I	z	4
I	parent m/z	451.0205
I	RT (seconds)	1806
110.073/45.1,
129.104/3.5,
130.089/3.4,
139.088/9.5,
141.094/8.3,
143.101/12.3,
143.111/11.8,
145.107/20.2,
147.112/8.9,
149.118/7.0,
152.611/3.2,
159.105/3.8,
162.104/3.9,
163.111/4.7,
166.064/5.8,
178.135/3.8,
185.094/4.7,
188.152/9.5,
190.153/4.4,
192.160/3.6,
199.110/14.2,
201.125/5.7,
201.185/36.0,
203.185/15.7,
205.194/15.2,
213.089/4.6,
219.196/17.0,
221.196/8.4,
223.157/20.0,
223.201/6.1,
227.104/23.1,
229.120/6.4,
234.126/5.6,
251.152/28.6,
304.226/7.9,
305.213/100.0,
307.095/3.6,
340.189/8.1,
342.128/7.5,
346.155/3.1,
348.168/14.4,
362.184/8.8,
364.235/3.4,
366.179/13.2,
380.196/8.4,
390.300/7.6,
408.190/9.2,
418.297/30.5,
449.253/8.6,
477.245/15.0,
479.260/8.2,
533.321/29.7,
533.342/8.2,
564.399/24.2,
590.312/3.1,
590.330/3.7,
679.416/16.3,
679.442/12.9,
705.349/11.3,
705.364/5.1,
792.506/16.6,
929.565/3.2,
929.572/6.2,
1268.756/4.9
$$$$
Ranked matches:
#1 [iTRAQ8plex]-LDPELHLDIK[iTRAQ8plex], 0.99
Chemical formula: C68[13C]14H137N19[15N]2O23
Monoisotopic mass: 1800.0607 Da
Share of listed intensity explained: 43%
Bonds covered: 6 of 9
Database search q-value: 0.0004
Taxon: Felis catus
Order not fixed by the main ion series: P3-L5, I9-K10
Peaks accounted for: [(305.213, "cleaved tag"), (110.073, "H immonium"), (418.297, "b1"), (533.321, "b2"), (564.399, "y2"), (792.506, "y4"), (477.245, "internal PELH"), (366.179, "internal HLD"), (679.442, "y3"), (479.260, "internal LHLD"), (340.189, "internal PEL"), (390.300, "a1"), (342.128, "internal DPE"), (929.572, "y5"), (1268.756, "y8"), (590.330, "internal PELHL"), (364.235, "internal LHL")]

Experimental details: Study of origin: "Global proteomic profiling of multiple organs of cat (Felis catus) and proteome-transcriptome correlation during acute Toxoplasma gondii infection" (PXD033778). The sample comes from Felis catus. Conditions of this sample: time: 7 days post-infection. Proteolytic enzyme: trypsin. Instrument of acquisition: TripleTOF 5600.